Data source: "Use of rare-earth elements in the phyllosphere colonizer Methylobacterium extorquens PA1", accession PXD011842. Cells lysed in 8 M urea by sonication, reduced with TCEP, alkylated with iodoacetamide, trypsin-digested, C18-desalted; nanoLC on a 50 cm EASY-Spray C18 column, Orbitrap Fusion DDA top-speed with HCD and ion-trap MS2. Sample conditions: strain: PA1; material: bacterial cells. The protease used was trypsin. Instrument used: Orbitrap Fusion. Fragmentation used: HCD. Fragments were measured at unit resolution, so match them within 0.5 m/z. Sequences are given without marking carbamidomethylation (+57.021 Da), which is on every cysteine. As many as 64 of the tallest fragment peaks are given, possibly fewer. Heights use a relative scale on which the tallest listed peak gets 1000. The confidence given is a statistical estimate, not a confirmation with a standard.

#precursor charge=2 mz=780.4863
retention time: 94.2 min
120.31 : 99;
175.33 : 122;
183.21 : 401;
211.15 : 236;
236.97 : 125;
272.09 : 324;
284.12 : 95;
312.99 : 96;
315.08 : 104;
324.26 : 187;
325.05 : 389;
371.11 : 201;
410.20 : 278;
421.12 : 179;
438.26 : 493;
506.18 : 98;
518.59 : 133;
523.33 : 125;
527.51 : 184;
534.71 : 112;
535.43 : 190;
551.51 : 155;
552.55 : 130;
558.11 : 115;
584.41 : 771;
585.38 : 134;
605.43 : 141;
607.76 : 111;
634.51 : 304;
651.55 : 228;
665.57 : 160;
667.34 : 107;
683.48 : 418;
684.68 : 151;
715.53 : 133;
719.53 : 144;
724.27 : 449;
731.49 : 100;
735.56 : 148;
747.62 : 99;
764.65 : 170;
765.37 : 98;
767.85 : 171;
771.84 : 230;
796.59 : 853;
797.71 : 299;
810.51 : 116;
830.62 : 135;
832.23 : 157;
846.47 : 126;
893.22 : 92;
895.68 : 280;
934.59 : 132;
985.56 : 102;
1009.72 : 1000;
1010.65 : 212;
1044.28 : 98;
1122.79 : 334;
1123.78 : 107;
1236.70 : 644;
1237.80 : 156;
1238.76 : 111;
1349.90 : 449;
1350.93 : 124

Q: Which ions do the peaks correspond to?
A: {"a2": 183.21, "b2": 211.15, "y2": 272.09, "b3": 324.26, "b4": 438.26, "a5": 523.33, "y5": 527.51, "b5": 551.51, "y6": 584.41, "y6 iso1": 585.38, "b6": 665.57, "y7": 683.48, "y14 2+": 724.27, "b7": 764.65, "y8": 796.59, "y8 iso1": 797.71, "y9": 895.68, "y10": 1009.72, "y10 iso1": 1010.65, "y11": 1122.79, "y11 iso1": 1123.78, "y12": 1236.70, "y12 iso1": 1237.80, "y13": 1349.90, "y13 iso1": 1350.93}

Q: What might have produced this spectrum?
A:
- IPLNLNVLVGGVVPR (confidence 99%)

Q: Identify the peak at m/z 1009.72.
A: Ion: y10. m/z: 1009.72. Corresponds to the last 10 residues (NVLVGGVVPR), charge 1+.